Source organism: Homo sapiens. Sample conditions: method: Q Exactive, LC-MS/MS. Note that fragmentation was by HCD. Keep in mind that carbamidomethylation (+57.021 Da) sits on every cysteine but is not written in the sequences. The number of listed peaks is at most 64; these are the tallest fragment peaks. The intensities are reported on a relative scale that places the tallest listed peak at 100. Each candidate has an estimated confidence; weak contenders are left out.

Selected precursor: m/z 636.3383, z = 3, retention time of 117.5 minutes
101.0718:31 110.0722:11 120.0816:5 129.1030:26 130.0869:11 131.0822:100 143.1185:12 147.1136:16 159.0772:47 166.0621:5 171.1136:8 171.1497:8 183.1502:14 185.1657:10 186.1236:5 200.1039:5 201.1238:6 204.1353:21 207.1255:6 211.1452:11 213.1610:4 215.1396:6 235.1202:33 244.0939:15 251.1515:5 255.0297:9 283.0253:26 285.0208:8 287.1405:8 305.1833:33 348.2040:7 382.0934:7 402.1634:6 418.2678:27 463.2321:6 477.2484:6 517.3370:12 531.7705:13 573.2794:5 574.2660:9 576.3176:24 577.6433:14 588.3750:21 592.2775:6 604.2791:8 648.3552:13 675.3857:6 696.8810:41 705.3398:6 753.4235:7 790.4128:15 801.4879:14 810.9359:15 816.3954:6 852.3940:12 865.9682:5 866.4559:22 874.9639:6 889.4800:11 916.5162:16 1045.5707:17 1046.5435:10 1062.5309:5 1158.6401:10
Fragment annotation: 131.0822 (a2); 159.0772 (b2); 696.8810 (y14 2+); 305.1833 (y3); 235.1202 (internal-PH); 101.0718 (imm. Q); 418.2678 (y4); 129.1030 (y1-H2O); 866.4559 (y17-NH3 2+); 204.1353 (y2); 588.3750 (y6); 916.5162 (y10); 147.1136 (y1); 810.9359 (y16 2+); 244.0939 (internal-QD); 183.1502 (internal-LP-CO); 801.4879 (y9); 648.3552 (y13 2+); 517.3370 (y5); 143.1185 (internal-VA-CO); 211.1452 (internal-LP); 110.0722 (imm. H); 130.0869 (y1-NH3); 185.1657 (internal-VL-CO); 1158.6401 (y12); 171.1136 (internal-VA); 753.4235 (y15 2+); 348.2040 (internal-LPH); 463.2321 (internal-DLPH); 477.2484 (internal-PHIE); 874.9639 (y17 2+); 215.1396 (internal-LT); 201.1238 (y4-NH3 2+); 402.1634 (b4); 207.1255 (internal-PH-CO); 592.2775 (internal-PHIEN[+0.9840]); 200.1039 (internal-AQ); 865.9682 (y17-H2O 2+); 251.1515 (internal-HI); 186.1236 (y2-H2O); 213.1610 (internal-VL)
Interpretation: SAQDLPHIEN[+0.9840]GGVAVLTGK
Certainty: 99%
Modifications: deamidation on N10 | Chemical formula: C82H135N23O29 | Share of listed intensity explained: 74% | Source protein: Apoptosis-inducing factor 1, mitochondrial (AIFM1, O95831) | Location: 213-231 | Neutral mass: 1905.993 Da | Stretches of unproven order: S1-A2, I8-E9, G11-V13